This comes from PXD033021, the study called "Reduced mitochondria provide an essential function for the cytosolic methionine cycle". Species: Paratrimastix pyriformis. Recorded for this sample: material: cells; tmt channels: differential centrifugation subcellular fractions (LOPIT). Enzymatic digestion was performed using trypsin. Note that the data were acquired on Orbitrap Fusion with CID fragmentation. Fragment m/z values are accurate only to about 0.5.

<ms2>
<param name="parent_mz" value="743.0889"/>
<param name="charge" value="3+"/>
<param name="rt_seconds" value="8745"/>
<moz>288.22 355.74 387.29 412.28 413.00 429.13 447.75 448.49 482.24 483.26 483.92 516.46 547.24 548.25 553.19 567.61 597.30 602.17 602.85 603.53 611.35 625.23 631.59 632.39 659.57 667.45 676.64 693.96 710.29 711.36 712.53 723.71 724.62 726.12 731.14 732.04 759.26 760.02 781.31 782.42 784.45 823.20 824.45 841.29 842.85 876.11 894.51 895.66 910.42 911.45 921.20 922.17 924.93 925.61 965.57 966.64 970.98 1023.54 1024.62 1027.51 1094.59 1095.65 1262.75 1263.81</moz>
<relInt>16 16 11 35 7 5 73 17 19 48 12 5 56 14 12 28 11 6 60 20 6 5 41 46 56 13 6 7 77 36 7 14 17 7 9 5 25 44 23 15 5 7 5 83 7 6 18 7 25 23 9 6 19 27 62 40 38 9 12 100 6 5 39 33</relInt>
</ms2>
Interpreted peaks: y2 at 288.22, y5^2+ or b6^2+ at 355.74, y3 at 387.29, b3 at 429.13, y4 at 547.24, y4 M+1 at 548.25, b11^2+ at 567.61, b5 at 597.30, b12^2+ at 602.85, y11^2+ at 631.59, b13^2+ at 659.57, y12^2+ at 667.45, y13-H2O^2+ at 693.96, y5 at 710.29, y5 M+1 at 711.36, b14^2+ at 723.71, y14^2+ or b15^2+ at 759.26, y6 at 781.31, y6 M+1 at 782.42, b16^2+ at 841.29, b8 at 894.51, b8 M+1 at 895.66, y7 at 910.42, b17^2+ at 921.20, b9 at 965.57, b9 M+1 at 966.64, y19^2+ or b18^2+ at 970.98, y8 at 1023.54, b19^2+ at 1027.51, y9 at 1094.59, y11 at 1262.75, y11 M+1 at 1263.81
Proposed peptide: [TMT6plex]-GAAPALLAAPAALEAYC[Carbamidomethyl]VIR [very high]
Modifications: a TMT 6/10/11-plex tag on the N-terminus and carbamidomethylation on C17
Formula: C98[13C]4H168N25[15N]O27S
Error: +2.3 ppm
Matched intensity: 65%
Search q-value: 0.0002
From protein: DExH-box ATP-dependent RNA helicase DExH11 (PAPYR_3810, A0ABQ8UNQ2)
Measured neutral mass: 2226.245 Da
Order not shown by the fragments: G1-A3, P4-A5, L6-A8, P10-A11